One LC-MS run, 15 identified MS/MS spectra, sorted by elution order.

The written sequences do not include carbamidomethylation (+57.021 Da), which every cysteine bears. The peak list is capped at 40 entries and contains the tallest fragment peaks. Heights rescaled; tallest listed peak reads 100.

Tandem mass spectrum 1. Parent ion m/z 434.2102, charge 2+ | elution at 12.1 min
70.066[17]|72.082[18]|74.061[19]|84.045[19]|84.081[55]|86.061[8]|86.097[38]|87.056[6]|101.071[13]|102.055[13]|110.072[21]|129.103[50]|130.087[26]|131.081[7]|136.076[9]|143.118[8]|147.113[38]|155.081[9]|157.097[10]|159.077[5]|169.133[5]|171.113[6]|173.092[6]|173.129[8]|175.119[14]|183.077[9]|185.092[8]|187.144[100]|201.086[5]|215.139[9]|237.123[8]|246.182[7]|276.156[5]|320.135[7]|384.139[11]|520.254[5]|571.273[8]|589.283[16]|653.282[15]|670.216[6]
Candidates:
1. TIETM[+15.9949]EK	highly likely
PTMs: oxidation on M5; Calculated monoisotopic mass: 866.4055 Da; Precursor mass error: +0.4 ppm; Protein match: UDP-glucuronosyltransferase (ugt-22, Q9U3Q6); Location: 90-96; Measured neutral mass: 866.406 Da
Annotation: {"147.113": "y1", "276.156": "y2", "653.282": "y5", "215.139": "b2", "129.103": "y1-H2O", "130.087": "y1-NH3", "589.283": "y5-CH4SO", "74.061": "a1", "187.144": "a2", "84.045": "immonium E-H2O", "84.081": "immonium K-NH3", "86.097": "immonium L/I", "102.055": "immonium E"}

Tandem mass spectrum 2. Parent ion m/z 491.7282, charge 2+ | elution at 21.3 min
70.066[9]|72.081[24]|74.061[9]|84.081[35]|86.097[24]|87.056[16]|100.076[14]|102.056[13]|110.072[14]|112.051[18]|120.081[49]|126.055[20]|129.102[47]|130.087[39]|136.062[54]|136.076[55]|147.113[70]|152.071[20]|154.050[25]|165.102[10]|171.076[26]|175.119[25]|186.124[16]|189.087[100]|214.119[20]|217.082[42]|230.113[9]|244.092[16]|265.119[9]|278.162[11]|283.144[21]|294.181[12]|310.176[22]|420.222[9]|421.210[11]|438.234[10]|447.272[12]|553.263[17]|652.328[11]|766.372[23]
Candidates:
1. SENVDQYK	almost certain
PTMs: none; Calculated monoisotopic mass: 981.4403 Da; Precursor mass error: +1.5 ppm; Protein match: Large ribosomal subunit protein mL50 (mrpl-50, Q22623); Location: 117-124; Measured neutral mass: 981.442 Da
Annotation: {"147.113": "y1", "310.176": "y2", "438.234": "y3", "553.263": "y4", "652.328": "y5", "766.372": "y6", "217.082": "b2", "129.102": "y1-H2O", "130.087": "y1-NH3", "420.222": "y3-H2O", "421.210": "y3-NH3", "189.087": "a2", "186.124": "internal NV-CO", "214.119": "internal NV", "244.092": "internal EN", "72.081": "immonium V", "84.081": "immonium K-NH3", "87.056": "immonium N", "102.056": "immonium E", "136.076": "immonium Y"}

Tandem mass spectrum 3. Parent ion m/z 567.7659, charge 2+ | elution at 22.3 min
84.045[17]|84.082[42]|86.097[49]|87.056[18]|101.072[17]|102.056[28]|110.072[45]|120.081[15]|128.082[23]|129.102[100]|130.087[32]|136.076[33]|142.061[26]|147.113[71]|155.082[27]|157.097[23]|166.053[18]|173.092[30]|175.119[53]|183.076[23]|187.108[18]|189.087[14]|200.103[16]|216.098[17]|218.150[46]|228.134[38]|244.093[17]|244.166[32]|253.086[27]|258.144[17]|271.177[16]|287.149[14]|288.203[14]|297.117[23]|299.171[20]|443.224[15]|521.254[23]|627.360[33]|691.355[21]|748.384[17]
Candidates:
1. EANEGLM[+15.9949]QAR	highly likely
PTMs: oxidation on M7; Calculated monoisotopic mass: 1133.5135 Da; Precursor mass error: +3.3 ppm; Protein match: Myosin-11 (nmy-1, Q20641); Location: 1691-1700; Measured neutral mass: 1133.517 Da
Annotation: {"175.119": "y1", "521.254": "y4", "691.355": "y6", "627.360": "y6-CH4SO", "183.076": "b2-H2O", "297.117": "b3-H2O", "102.056": "a1", "173.092": "a2", "84.045": "immonium E-H2O", "86.097": "immonium L/I", "87.056": "immonium N", "101.072": "immonium Q"}

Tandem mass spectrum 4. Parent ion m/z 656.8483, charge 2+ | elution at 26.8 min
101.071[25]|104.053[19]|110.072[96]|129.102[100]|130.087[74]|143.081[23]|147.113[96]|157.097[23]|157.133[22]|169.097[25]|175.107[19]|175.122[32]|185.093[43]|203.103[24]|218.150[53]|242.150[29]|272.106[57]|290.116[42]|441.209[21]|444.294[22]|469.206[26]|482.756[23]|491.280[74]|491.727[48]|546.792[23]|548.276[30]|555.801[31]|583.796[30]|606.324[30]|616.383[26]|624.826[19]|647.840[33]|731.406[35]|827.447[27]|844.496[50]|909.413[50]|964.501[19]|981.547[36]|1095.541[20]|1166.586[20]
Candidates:
1. TTEHLDRELAK	almost certain
PTMs: none; Calculated monoisotopic mass: 1311.6783 Da; Precursor mass error: +2.9 ppm; Protein match: Methionine--tRNA ligase, cytoplasmic (mars-1, Q20970); Location: 232-242; Measured neutral mass: 1311.682 Da
Annotation: {"147.113": "y1", "218.150": "y2", "616.383": "y5", "731.406": "y6", "844.496": "y7", "981.547": "y8", "491.280": "y8++", "555.801": "y9++", "606.324": "y10++", "203.103": "b2", "469.206": "b4", "491.727": "b8++", "1095.541": "b9", "548.276": "b9++", "1166.586": "b10", "583.796": "b10++", "129.102": "y1-H2O", "130.087": "y1-NH3", "546.792": "y9-H2O++", "185.093": "b2-H2O", "175.107": "a2", "441.209": "a4", "647.840": "precursor-H2O++", "110.072": "immonium H"}

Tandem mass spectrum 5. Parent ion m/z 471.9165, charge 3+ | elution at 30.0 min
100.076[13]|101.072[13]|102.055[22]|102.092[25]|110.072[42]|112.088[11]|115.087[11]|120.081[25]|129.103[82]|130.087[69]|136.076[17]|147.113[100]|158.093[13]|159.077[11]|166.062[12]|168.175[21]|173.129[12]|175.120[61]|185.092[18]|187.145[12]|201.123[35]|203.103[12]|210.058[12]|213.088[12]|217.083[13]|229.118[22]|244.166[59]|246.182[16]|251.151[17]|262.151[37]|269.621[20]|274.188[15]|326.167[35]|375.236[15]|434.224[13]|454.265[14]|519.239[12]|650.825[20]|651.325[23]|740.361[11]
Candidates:
1. IHREDLSDTTVK	highly likely
PTMs: none; Calculated monoisotopic mass: 1412.7260 Da; Precursor mass error: +1.2 ppm; Protein match: Twitchin (unc-22, Q23551); Location: 2681-2692; Measured neutral mass: 1412.728 Da
Annotation: {"147.113": "y1", "246.182": "y2", "650.825": "y11++", "434.224": "y11+++", "251.151": "b2", "651.325": "b5", "326.167": "b5++", "129.103": "y1-H2O", "130.087": "y1-NH3", "102.055": "immonium E", "110.072": "immonium H", "112.088": "immonium R-NH3"}

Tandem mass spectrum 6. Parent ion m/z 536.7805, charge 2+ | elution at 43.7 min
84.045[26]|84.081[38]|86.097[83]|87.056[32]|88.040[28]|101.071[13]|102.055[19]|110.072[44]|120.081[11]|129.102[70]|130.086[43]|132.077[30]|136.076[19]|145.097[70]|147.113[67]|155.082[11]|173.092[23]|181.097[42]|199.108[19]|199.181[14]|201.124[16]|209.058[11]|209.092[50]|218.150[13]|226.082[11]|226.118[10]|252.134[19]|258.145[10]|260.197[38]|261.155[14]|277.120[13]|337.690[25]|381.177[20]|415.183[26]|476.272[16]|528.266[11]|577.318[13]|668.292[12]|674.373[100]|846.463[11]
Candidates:
1. EPATPTSELK	almost certain
PTMs: none; Calculated monoisotopic mass: 1071.5448 Da; Precursor mass error: +1.5 ppm; Protein match: Small-subunit processome Utp12 domain-containing protein (CELE_T10B5.3, O76407); Location: 62-71; Measured neutral mass: 1071.546 Da
Annotation: {"147.113": "y1", "260.197": "y2", "476.272": "y4", "577.318": "y5", "674.373": "y6", "337.690": "y6++", "846.463": "y8", "129.102": "y1-H2O", "130.086": "y1-NH3", "209.092": "b2-H2O", "381.177": "b4-H2O", "102.055": "a1", "199.108": "a2", "528.266": "precursor-NH3++", "145.097": "internal AT-CO", "155.082": "internal AT-H2O", "173.092": "internal AT", "415.183": "internal PTSE", "84.045": "immonium E-H2O", "84.081": "immonium K-NH3", "86.097": "immonium L/I"}

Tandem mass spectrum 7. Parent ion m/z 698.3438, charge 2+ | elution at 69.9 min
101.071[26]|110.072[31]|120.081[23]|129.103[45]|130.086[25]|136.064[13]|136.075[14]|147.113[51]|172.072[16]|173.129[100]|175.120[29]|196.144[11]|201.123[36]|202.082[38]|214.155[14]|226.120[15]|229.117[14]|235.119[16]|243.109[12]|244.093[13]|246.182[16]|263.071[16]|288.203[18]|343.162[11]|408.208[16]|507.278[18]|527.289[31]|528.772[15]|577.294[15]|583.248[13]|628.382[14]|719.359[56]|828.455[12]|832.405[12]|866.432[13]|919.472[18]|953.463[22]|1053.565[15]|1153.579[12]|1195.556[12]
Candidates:
1. TVNGASFPDVSSSK	almost certain
PTMs: none; Calculated monoisotopic mass: 1394.6678 Da; Precursor mass error: +3.8 ppm; Protein match: EGF-like domain-containing protein (CELE_R09H10.5, Q21884); Location: 733-746; Measured neutral mass: 1394.673 Da
Annotation: {"147.113": "y1", "408.208": "y4", "507.278": "y5", "719.359": "y7", "866.432": "y8", "953.463": "y9", "1195.556": "y12", "201.123": "b2", "129.103": "y1-H2O", "130.086": "y1-NH3", "173.129": "a2", "172.072": "internal NG", "243.109": "internal NGA", "120.081": "immonium F"}

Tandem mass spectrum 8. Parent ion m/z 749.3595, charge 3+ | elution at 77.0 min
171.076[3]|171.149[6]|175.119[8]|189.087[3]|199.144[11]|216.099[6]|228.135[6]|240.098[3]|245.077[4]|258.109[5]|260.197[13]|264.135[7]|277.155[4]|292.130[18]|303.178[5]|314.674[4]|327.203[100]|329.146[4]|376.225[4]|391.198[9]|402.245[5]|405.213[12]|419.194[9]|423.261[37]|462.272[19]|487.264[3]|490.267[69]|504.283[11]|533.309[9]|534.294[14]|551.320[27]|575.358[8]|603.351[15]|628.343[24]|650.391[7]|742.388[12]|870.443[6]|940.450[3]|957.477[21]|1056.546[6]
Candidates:
1. STSAASGAIEDEAVSQNPEVQR	highly likely
PTMs: none; Calculated monoisotopic mass: 2245.0458 Da; Precursor mass error: +4.8 ppm; Protein match: MFS domain-containing protein (mct-4, H2L0E6); Location: 293-314; Measured neutral mass: 2245.057 Da
Annotation: {"175.119": "y1", "303.178": "y2", "402.245": "y3", "628.343": "y5", "314.674": "y5++", "742.388": "y6", "870.443": "y7", "957.477": "y8", "1056.546": "y9", "189.087": "b2", "940.450": "y8-NH3", "171.076": "b2-H2O", "258.109": "b3-H2O", "329.146": "b4-H2O", "216.099": "internal ASG"}

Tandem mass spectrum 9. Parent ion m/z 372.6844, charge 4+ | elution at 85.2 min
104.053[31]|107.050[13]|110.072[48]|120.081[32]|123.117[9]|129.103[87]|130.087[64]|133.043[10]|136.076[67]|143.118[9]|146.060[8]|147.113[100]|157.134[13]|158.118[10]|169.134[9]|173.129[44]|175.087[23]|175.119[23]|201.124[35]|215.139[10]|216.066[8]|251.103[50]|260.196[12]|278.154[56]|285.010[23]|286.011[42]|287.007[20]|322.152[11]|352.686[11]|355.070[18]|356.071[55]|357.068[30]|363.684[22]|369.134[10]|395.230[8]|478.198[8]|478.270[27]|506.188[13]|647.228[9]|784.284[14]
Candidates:
1. DYCAHHLISLMK	highly likely
PTMs: only the fixed ones; Calculated monoisotopic mass: 1486.7061 Da; Precursor mass error: +1.6 ppm; Protein match: NADH dehydrogenase [ubiquinone] 1 beta subcomplex subunit 7 (ndub-7, P90789); Location: 60-71; Measured neutral mass: 1486.708 Da
Annotation: {"147.113": "y1", "278.154": "y2", "478.270": "y4", "647.228": "b5", "784.284": "b6", "129.103": "y1-H2O", "130.087": "y1-NH3", "251.103": "a2", "173.129": "internal IS-CO", "201.124": "internal IS", "369.134": "internal CAH", "104.053": "immonium M", "110.072": "immonium H", "133.043": "immonium C(cam)", "136.076": "immonium Y"}

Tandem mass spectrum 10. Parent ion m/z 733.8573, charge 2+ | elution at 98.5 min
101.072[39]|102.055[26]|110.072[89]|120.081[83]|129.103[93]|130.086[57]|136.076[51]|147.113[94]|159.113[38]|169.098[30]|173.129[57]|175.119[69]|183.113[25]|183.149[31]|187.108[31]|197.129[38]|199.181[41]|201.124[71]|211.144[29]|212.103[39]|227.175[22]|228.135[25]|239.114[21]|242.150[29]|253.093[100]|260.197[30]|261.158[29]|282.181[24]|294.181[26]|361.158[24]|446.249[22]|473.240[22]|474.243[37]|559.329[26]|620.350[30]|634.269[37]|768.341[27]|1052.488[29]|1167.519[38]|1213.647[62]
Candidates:
1. ISVDGNLTDEEFK	almost certain
PTMs: none; Calculated monoisotopic mass: 1465.6937 Da; Precursor mass error: +4.4 ppm; Protein match: Myosin-3 (myo-3, P12844); Location: 758-770; Measured neutral mass: 1465.700 Da
Annotation: {"147.113": "y1", "294.181": "y2", "768.341": "y6", "1052.488": "y9", "1167.519": "y10", "201.124": "b2", "129.103": "y1-H2O", "130.086": "y1-NH3", "183.113": "b2-H2O", "282.181": "b3-H2O", "173.129": "a2", "102.055": "immonium E", "120.081": "immonium F"}

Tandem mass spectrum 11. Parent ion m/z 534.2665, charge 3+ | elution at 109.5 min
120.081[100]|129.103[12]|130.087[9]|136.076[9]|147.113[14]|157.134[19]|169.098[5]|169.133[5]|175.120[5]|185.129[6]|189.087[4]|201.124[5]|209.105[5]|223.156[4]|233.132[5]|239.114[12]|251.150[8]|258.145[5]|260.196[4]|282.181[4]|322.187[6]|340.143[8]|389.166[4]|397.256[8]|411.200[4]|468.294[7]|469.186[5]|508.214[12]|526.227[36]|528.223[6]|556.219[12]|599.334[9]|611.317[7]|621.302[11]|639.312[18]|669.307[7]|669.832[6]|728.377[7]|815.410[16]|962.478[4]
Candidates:
1. HTTADIFSEMAHIK	almost certain
PTMs: none; Calculated monoisotopic mass: 1599.7715 Da; Precursor mass error: +3.8 ppm; Protein match: Nematode cuticle collagen N-terminal domain-containing protein (col-139, Q20282); Location: 55-68; Measured neutral mass: 1599.778 Da
Annotation: {"147.113": "y1", "260.196": "y2", "397.256": "y3", "468.294": "y4", "599.334": "y5", "728.377": "y6", "815.410": "y7", "962.478": "y8", "239.114": "b2", "411.200": "b4", "526.227": "b5", "639.312": "b6", "129.103": "y1-H2O", "130.087": "y1-NH3", "508.214": "b5-H2O", "621.302": "b6-H2O", "611.317": "a6", "209.105": "internal AH", "223.156": "internal HI-CO", "251.150": "internal HI", "322.187": "internal AHI", "340.143": "internal MAH", "389.166": "internal TTAD", "469.186": "internal EMAH", "120.081": "immonium F"}

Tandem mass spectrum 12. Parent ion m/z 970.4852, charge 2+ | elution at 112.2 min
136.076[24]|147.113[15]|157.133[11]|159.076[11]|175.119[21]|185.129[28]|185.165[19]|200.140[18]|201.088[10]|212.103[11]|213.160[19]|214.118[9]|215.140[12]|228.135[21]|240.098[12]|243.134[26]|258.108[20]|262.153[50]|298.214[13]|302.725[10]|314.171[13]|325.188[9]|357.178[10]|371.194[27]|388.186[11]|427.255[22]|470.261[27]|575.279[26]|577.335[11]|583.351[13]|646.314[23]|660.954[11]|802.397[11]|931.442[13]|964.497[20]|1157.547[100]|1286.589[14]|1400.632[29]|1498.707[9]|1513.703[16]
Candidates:
1. LAIELNEPEEGVAPTDSR	almost certain
PTMs: none; Calculated monoisotopic mass: 1938.9535 Da; Precursor mass error: +1.2 ppm; Protein match: Oxysterol-binding protein (obr-1, A7DTF2); Location: 734-751; Measured neutral mass: 1938.956 Da
Annotation: {"175.119": "y1", "262.153": "y2", "575.279": "y5", "646.314": "y6", "802.397": "y8", "931.442": "y9", "1157.547": "y11", "1286.589": "y12", "1400.632": "y13", "1513.703": "y14", "185.129": "b2", "298.214": "b3", "427.255": "b4", "157.133": "a2", "200.140": "internal LN-CO", "215.140": "internal IE-CO", "228.135": "internal LN", "243.134": "internal IE", "314.171": "internal AIE", "325.188": "internal GVAP", "357.178": "internal ELN", "470.261": "internal IELN"}

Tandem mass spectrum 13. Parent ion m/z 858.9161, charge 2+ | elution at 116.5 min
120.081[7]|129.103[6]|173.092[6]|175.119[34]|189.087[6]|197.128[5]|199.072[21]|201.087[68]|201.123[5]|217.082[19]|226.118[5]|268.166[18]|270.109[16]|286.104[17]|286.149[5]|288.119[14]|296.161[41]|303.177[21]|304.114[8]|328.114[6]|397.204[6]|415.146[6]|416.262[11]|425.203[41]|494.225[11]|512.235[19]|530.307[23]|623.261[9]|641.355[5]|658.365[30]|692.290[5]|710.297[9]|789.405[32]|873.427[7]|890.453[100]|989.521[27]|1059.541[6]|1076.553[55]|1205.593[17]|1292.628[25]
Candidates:
1. [-17.0265]-QLAESESVTMQNLQR	almost certain
PTMs: cyclisation to pyroglutamate on the N-terminus; Calculated monoisotopic mass: 1715.8148 Da; Precursor mass error: +1.6 ppm; Protein match: Paramyosin (unc-15, P10567); Location: 809-823; Measured neutral mass: 1715.818 Da
Annotation: {"175.119": "y1", "303.177": "y2", "416.262": "y3", "530.307": "y4", "658.365": "y5", "789.405": "y6", "890.453": "y7", "989.521": "y8", "1076.553": "y9", "1205.593": "y10", "1292.628": "y11", "296.161": "b3", "425.203": "b4", "512.235": "b5", "286.149": "y2-NH3", "873.427": "y7-NH3", "494.225": "b5-H2O", "710.297": "b7-H2O", "197.128": "a2", "268.166": "a3", "173.092": "internal AE-CO", "189.087": "internal ES-CO", "199.072": "internal ES-H2O", "201.087": "internal AE", "201.123": "internal VT", "217.082": "internal ES", "270.109": "internal AES-H2O", "286.104": "internal SES-H2O", "288.119": "internal AES", "304.114": "internal SES"}

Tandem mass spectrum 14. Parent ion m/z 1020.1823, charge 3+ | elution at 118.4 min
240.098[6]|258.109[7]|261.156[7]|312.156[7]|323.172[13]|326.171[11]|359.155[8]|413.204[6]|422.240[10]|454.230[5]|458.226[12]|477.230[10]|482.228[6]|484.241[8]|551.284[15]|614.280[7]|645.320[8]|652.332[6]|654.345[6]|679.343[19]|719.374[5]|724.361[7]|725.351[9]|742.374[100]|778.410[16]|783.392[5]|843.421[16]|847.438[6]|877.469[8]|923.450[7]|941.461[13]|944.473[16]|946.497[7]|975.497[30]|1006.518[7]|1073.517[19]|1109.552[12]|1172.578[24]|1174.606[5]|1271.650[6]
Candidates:
1. VTEQPVESAPAPPQVEQVVETTPPASENK	almost certain
PTMs: none; Calculated monoisotopic mass: 3057.5142 Da; Precursor mass error: +3.5 ppm; Protein match: Nucleolar protein 16 (CELE_F49E2.5, A0A4V0IKJ7); Location: 392-420; Measured neutral mass: 3057.525 Da
Annotation: {"261.156": "y2", "477.230": "y4", "645.320": "y6", "742.374": "y7", "843.421": "y8", "944.473": "y9", "1073.517": "y10", "1172.578": "y11", "1271.650": "y12", "975.497": "y18++", "458.226": "b4", "654.345": "b6", "783.392": "b7", "941.461": "b9", "1109.552": "b11", "724.361": "y7-H2O", "725.351": "y7-NH3", "413.204": "y8-H2O++", "312.156": "b3-H2O", "923.450": "b9-H2O", "240.098": "internal EQ-H2O", "258.109": "internal EQ", "323.172": "internal PPQ", "326.171": "internal PVE", "359.155": "internal TEQ", "422.240": "internal PPQV", "454.230": "internal EQPV", "482.228": "internal PPASE", "484.241": "internal PVESA", "551.284": "internal PPQVE", "679.343": "internal PPQVEQ"}

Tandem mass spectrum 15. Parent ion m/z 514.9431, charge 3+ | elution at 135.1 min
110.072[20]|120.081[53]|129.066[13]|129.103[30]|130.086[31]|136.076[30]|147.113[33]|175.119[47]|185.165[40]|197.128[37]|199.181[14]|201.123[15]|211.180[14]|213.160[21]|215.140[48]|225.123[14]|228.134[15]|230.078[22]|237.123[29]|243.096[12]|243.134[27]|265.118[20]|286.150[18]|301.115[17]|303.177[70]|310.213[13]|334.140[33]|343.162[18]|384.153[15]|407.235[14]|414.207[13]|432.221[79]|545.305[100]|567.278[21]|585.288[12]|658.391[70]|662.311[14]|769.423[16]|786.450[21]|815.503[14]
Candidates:
1. ELINDATQLLEQR	almost certain
PTMs: none; Calculated monoisotopic mass: 1541.8049 Da; Precursor mass error: +1.6 ppm; Protein match: Probable ribosome biogenesis protein RLP24 (rsl-24D1, Q17606); Location: 62-74; Measured neutral mass: 1541.807 Da
Annotation: {"175.119": "y1", "303.177": "y2", "432.221": "y3", "545.305": "y4", "658.391": "y5", "786.450": "y6", "243.134": "b2", "585.288": "b5", "286.150": "y2-NH3", "414.207": "y3-H2O", "769.423": "y6-NH3", "225.123": "b2-H2O", "567.278": "b5-H2O", "215.140": "a2", "228.134": "internal IN", "230.078": "internal ND", "301.115": "internal NDA", "343.162": "internal IND"}

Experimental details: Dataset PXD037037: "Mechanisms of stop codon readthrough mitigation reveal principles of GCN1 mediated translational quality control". The study covers Caenorhabditis elegans and Homo sapiens. Proteolytic enzyme: trypsin. Instrument: Q Exactive HF (fragmentation by HCD).